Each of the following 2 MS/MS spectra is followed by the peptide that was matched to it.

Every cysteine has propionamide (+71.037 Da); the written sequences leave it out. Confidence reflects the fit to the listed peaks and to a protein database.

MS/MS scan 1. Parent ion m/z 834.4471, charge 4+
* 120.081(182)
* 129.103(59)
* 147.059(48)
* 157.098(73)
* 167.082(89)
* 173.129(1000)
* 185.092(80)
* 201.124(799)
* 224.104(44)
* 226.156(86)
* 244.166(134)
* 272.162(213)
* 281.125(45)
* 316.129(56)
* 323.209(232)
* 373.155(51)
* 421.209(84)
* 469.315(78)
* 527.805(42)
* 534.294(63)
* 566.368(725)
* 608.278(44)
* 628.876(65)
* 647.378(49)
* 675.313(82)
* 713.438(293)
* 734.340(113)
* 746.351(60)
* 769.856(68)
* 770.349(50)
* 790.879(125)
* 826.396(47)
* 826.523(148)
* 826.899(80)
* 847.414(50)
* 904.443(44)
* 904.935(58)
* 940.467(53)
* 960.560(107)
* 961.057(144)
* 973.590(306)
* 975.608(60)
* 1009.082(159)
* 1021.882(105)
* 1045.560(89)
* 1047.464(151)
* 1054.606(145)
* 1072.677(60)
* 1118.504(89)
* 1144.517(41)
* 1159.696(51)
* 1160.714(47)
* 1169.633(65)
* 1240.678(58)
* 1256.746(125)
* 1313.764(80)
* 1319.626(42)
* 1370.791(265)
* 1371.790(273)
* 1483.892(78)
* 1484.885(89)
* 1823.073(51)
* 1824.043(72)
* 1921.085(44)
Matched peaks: 173.129 = a2, 201.124 = b2, 566.368 = y5, 973.590 = y8, 713.438 = y6, 1371.790 = y13 13C, 1370.791 = y13, 323.209 = int. PPK, 272.162 = b3, 120.081 = F immonium, 1009.082 = y19++, 826.523 = y7, 961.057 = y18++ 13C, 244.166 = y2, 1256.746 = y11, 960.560 = y18++, 1021.882 = y28+++, 1045.560 = y29+++, 167.082 = int. PS-H2O, 226.156 = y2-H2O, 421.209 = int. PPPE, 675.313 = int. PSTCSK, 185.092 = int. PS, 1313.764 = y12, 469.315 = y4, 157.098 = int. PS-CO, 628.876 = y11++, 534.294 = int. PPPEL, 129.103 = y1-H2O, 1159.696 = y10, 1823.073 = y17, 373.155 = int. PTC, 647.378 = int. PPPELL
Sequence: TVAPSTCSKPTCPPPELLGGPSVFIFPPKPK
Assignment confidence: confident
Modifications: only the fixed ones; Chemical formula: C154H244N36O42S2; Backbone bonds with an ion: 15 of 30; Neutral mass: 3333.759 Da; Residues whose order the peaks leave open: T1-V2, P4-C12, P15-L18, S22-V23, P28-K29, P30-K31

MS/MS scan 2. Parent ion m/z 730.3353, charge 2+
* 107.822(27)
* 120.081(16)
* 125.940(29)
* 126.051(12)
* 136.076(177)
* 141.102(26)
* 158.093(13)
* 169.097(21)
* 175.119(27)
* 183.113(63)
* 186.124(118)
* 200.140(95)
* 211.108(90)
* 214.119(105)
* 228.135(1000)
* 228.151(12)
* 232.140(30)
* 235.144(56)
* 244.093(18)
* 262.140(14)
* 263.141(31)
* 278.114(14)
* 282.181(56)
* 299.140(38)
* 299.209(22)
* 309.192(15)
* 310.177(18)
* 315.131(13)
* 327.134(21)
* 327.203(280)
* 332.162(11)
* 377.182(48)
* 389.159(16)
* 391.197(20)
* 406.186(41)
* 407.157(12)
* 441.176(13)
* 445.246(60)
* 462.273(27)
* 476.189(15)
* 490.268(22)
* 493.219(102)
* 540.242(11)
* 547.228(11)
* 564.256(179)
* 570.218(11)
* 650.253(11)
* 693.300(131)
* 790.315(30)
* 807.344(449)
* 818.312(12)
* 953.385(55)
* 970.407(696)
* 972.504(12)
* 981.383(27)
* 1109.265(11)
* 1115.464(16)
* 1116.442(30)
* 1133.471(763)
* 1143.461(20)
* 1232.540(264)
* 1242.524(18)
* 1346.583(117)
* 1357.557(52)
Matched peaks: 228.135 = b2, 1133.471 = y9, 970.407 = y8, 807.344 = y7, 327.203 = b3, 1232.540 = y10, 564.256 = y5, 136.076 = Y immonium, 693.300 = y6, 186.124 = int. NV-CO, 1346.583 = y11, 214.119 = int. NV, 493.219 = y4, 200.140 = a2, 211.108 = b2-NH3, 235.144 = int. VY-CO, 953.385 = y8-NH3, 377.182 = int. NVY, 406.186 = y3, 299.140 = int. YY-CO, 263.141 = int. VY, 232.140 = y2, 1116.442 = y9-NH3, 790.315 = y7-NH3, 175.119 = y1, 462.273 = a4, 299.209 = a3, 490.268 = b4, 327.134 = int. YY, 310.177 = b3-NH3, 244.093 = int. NE, 1115.464 = y9-H2O, 389.159 = y3-NH3, 309.192 = b3-H2O, 476.189 = y4-NH3, 278.114 = int. YN, 315.131 = int. NEA, 158.093 = y1-NH3, 441.176 = int. YYN, 407.157 = int. YNE, 547.228 = y5-NH3, 570.218 = int. YYNE, 540.242 = int. NVYY
Sequence: INVYYNEASCGR
Assignment confidence: confident
Modifications: only the fixed ones; Chemical formula: C62H94N18O21S; Backbone bonds with an ion: 11 of 11; Neutral mass: 1458.656 Da; Residues whose order the peaks leave open: none

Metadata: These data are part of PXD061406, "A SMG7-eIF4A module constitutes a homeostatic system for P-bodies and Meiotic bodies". This sample is of Arabidopsis thaliana origin. Immunoprecipitation of MYC-tagged SMG7 from Arabidopsis tissues, with a wild-type control, to identify SMG7 interactors such as eIF4A. Each gel lane was cut into 30 bands analysed separately by LC-MS/MS. Anti-Myc immunoprecipitation, 1D SDS-PAGE, 30 gel bands per lane, in-gel trypsin digestion, nanoLC (C18, 1-80% ACN gradient) on Orbitrap Elite, data-dependent HCD. Cleavage enzyme: trypsin. Which instrument and fragmentation? LTQ Orbitrap Elite and HCD.